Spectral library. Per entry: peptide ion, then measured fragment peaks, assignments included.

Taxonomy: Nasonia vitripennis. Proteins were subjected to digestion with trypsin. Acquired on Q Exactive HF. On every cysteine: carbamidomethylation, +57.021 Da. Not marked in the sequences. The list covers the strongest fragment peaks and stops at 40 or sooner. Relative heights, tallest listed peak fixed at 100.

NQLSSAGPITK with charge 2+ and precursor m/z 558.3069
84.081 19 Imm-K-NH3
86.097 54 Imm-L/I
87.056 19 a1
110.071 53
120.081 9
129.102 39 y1-H2O
130.086 12 y1-NH3
132.077 48
136.075 10
143.118 9
147.113 27 y1
159.113 7
173.127 9 int. LS-CO
175.119 17
184.070 7
201.123 8 int. LS
209.055 10
226.082 49 b2-NH3
234.144 27
235.118 16
240.133 10
243.108 100 b2
248.160 18 y2
288.202 9
339.165 7 b3-NH3
356.193 26 b3
444.245 10
458.302 13 y4
489.268 9
515.320 23 y5
540.785 9
541.279 8
548.791 15
586.355 21 y6
673.388 31 y7
746.363 9
760.419 84 y8
863.441 8
873.503 64 y9
977.521 9
Probability correct: 99%

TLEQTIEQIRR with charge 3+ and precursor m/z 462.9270
101.071 8 Imm-Q
102.055 4 Imm-E
104.053 6
110.071 6
120.081 22
129.102 15
130.086 5
136.076 23
143.117 7
147.112 11
149.045 4
155.117 4
167.055 8
175.119 19 y1
183.113 9
183.148 4
187.144 92 a2
197.128 4 b2-H2O
199.179 6
201.123 10
203.120 6
215.139 22 b2
219.150 7
272.170 5
341.018 10
355.068 8
359.027 100
429.088 49
445.120 6
454.239 10
458.270 14 y7^2
513.296 6 y8-H2O^2
513.788 9 y8-NH3^2
514.283 5
522.301 29 y8^2
577.817 19 y9-H2O^2
586.822 93 y9^2
643.363 10 y10^2
677.340 5
684.377 5 y5-NH3
Probability correct: 99%

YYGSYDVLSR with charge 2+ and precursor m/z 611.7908
86.097 6 Imm-L/I
91.055 2
110.071 2
119.049 2
120.081 7
129.102 3
136.075 100 Imm-Y
169.133 2
173.128 5 int. LS-CO
175.118 5 y1
201.123 3 int. LS
207.113 5
221.092 2 int. YG
235.107 1
262.151 3 y2
290.113 2 int. YGS-H2O
299.138 68 a2
308.122 1 int. YGS
327.133 9 b2
355.069 1
375.236 5 y3
384.153 3 b3
474.303 15 y4
589.331 9 y5
643.374 3
644.378 3
741.337 1
752.393 9 y6
839.422 11 y7
878.434 5 y8-H2O
879.425 3 y8-NH3
896.444 86 y8
986.528 1
1059.510 14 y9
Probability correct: 99%

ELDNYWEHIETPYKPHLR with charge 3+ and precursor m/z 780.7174
175.118 20 y1
197.128 32
201.086 14
215.138 71 a2
225.122 20 b2-H2O
230.075 19 int. DN
246.180 32
259.091 16
272.123 20
340.148 16 b3-H2O
409.170 15
454.191 15 b4-H2O
455.764 25 y7^2
506.293 20 y8^2
522.313 100 y4
617.253 22 b5-H2O
627.349 14 y10^2
650.406 17 y5
695.882 39 y11^2
760.406 22 y12^2
769.373 19
775.047 22 parent-NH3^3
799.454 70
813.469 16 y6
853.441 43 y13^2
883.949 17
884.445 22
910.524 73 y7
919.459 23
934.981 19 y14^2
935.471 16
969.986 22
992.004 17 y15^2
1011.578 28 y8
1012.567 14
1035.006 14
1041.471 15
1049.504 49 y16^2
1140.622 36 y9
1253.694 18 y10
Probability correct: 99%

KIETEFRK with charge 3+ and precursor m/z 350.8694
74.061 6 y1^2
84.045 12 Imm-E-H2O
84.081 100 Imm-K-NH3
86.097 93 Imm-L/I
101.060 39
101.071 6
102.055 13 Imm-E
110.071 16
120.081 14 Imm-F
129.102 88 y1-H2O
130.086 25 y1-NH3
136.075 42
147.112 42 y1
154.098 5
157.134 20
173.128 6
175.118 35
182.092 6
187.143 5
197.164 9
215.138 11
244.164 5
251.652 5
290.145 13
294.179 5
304.160 5
318.155 5
342.194 48
359.238 6
389.213 26
396.203 11 y6-H2O^2
450.280 11 y3
458.304 11
461.754 6 y7^2
475.223 5
502.300 17
517.238 11
537.304 6
573.340 5
680.368 14 y5
Probability correct: 95%

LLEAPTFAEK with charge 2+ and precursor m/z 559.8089
84.081 13 Imm-K-NH3
86.097 100 Imm-L/I
102.055 4 Imm-E
110.071 9
120.081 18 Imm-F
129.102 17 y1-H2O
130.086 6 y1-NH3
136.075 26
147.112 11 y1
171.112 4
173.128 8
175.119 11
185.164 4
187.144 4
199.180 52 a2
201.123 9
215.139 6 int. LE-CO
227.175 22 b2
235.107 15
243.133 5 int. LE
263.102 7
272.170 6
346.683 5 y6^2
347.189 6 y3
356.218 5 b3
435.230 4
503.274 4
546.254 5 int. PTFAE
587.268 5
598.294 10
620.320 4
692.359 22 y6
763.399 12 y7
784.379 6
854.411 4
855.421 6
874.425 6 y8-H2O
892.437 23 y8
917.498 7
1004.527 8
Probability correct: 99%